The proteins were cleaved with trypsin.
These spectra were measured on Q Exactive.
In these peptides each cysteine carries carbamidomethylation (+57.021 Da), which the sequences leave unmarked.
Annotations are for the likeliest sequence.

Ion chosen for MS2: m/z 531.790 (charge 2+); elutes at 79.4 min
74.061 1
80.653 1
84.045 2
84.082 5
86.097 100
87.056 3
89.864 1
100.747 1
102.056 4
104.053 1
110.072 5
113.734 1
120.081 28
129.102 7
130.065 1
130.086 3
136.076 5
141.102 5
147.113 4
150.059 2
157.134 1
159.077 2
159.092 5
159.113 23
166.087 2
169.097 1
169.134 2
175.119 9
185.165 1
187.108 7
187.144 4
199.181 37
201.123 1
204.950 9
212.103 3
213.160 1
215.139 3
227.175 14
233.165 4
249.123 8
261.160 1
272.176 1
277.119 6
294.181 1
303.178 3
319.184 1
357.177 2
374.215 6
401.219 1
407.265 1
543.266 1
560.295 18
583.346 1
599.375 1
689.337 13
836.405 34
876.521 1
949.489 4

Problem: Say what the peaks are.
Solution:
m/z 84.05: E-18 immonium
m/z 86.10: L/I immonium
m/z 102.06: E immonium
m/z 120.08: F immonium
m/z 159.09: W immonium
m/z 175.12: y1
m/z 199.18: a2
m/z 227.18: b2
m/z 233.17: int(LF-28)
m/z 249.12: int(FE-28)
m/z 261.16: int(LF)
m/z 277.12: int(FE)
m/z 303.18: y2
m/z 374.22: y3
m/z 543.27: y4-17
m/z 560.30: y4
m/z 689.34: y5
m/z 836.41: y6
m/z 949.49: y7

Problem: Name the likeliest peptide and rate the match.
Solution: LLFEWAQR [firm]

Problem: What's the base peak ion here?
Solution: Ion: L/I immonium. m/z: 86.097. Corresponds to the immonium ion of leucine or isoleucine.

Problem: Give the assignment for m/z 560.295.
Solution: At m/z 560.295 the ion is y4, which denotes the last 4 residues (WAQR), charge 1+.